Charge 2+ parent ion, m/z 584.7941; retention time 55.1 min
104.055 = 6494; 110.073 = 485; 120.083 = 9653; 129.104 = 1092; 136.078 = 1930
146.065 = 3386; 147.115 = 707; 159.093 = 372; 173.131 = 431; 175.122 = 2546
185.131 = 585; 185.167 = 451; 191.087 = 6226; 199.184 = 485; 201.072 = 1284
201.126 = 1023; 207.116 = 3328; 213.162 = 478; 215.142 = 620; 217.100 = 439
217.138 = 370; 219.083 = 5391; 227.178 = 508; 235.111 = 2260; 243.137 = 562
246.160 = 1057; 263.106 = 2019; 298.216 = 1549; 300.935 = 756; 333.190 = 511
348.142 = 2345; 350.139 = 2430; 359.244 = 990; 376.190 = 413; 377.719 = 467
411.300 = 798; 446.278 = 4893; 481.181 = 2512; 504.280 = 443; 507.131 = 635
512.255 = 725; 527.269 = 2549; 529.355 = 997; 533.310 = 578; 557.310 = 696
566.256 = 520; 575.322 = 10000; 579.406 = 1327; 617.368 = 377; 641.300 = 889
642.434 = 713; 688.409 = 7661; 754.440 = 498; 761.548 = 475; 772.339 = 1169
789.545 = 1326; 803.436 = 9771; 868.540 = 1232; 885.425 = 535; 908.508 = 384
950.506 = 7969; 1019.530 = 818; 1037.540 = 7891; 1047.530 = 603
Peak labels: y(1) = 175.122, y(2) = 246.160, y(3) = 359.244, y(4) = 446.278, y(5) = 575.322, y(6) = 688.409, y(7) = 803.436, y(8) = 950.506, y(9) = 1037.540, b(2) = 219.083, b(4) = 481.181, y(5)-H2O = 557.310, y(9)-H2O = 1019.530, b(2)-H2O = 201.072, b(3)-H2O = 348.142, a(2) = 191.087, int(SL-CO) = 173.131, int(LA) = 185.131, int(SL) = 201.126, int(SF-CO) = 207.116, int(IE-CO) = 215.142, int(SF-H2O) = 217.100, int(SF) = 235.111, int(IE) = 243.137, int(FD) = 263.106, int(SFD) = 350.139, int(FDI) = 376.190, Imm-M = 104.055, Imm-F = 120.083
Candidates, best first: {"MSFDIESLAR": "confident, 99%"}
Modified residues: none | Monoisotopic mass: 1167.5594 Da | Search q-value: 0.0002 | From protein: Cytochrome ubiquinol oxidase subunit I (RAK27_00755, A0AAW9JXV2) | Neutral mass: 1167.574 Da | Order not fixed by the main ion series: none

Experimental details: Recorded for this sample: material: bacterial cells; medium: meat simulation medium; time: exponential growth phase. The sample was digested using trypsin. MS2 spectra: HCD, acquired on Q Exactive HF-X.